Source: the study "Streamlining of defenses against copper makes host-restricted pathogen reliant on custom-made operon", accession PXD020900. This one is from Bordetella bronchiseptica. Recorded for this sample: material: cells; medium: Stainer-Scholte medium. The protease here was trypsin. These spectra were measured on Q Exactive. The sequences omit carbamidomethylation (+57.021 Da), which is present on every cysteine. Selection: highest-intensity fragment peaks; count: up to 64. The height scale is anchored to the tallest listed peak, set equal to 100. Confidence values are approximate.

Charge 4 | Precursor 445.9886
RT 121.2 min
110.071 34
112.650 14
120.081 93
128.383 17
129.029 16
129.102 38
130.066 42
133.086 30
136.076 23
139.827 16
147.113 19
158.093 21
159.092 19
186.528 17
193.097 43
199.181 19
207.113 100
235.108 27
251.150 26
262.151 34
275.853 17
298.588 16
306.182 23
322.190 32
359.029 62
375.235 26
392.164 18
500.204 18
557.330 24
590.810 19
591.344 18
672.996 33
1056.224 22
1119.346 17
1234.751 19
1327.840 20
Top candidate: LHAMIANRPDWTLSR - 90%
Molecular formula: C78H125N25O21S
Matched intensity: 19%
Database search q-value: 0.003
Precursor neutral mass: 1779.925 Da
Peak assignments:
110.071  H immonium
158.093  y1-NH3
159.092  W immonium
251.150  b2
262.151  y2
322.190  b3
375.235  y3